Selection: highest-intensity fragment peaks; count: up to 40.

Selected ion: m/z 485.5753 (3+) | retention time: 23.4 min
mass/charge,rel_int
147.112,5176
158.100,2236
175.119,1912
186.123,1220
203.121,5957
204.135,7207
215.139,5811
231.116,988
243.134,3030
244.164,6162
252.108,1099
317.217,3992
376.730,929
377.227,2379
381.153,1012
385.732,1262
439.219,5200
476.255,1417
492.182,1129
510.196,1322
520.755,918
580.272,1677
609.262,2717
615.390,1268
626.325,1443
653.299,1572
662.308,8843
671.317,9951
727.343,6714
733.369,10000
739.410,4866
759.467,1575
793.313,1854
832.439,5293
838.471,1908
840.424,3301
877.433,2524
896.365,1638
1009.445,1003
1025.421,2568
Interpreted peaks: 147.112 -> y1, 186.123 -> y2-18, 204.135 -> y2, 215.139 -> a2, 243.134 -> b2, 252.108 -> int. NH, 317.217 -> y3, 381.153 -> int. ENH, 510.196 -> int. EENH, 662.308 -> y12-18^2+, 671.317 -> y12^2+, 733.369 -> y7, 832.439 -> y8
Sequences that fit:
* IEENHVSAEEIGK, probability 0.99
Chemical formula: C61H99N17O24
Error: -0.6 ppm
Intensity explained: 49%
Bonds covered: 7 of 12
Neutral mass: 1453.704 Da

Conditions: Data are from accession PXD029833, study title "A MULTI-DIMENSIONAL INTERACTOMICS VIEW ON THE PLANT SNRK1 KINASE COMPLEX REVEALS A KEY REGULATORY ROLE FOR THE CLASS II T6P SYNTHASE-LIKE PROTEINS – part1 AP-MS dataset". The origin of the sample is Arabidopsis thaliana. Enzyme: trypsin.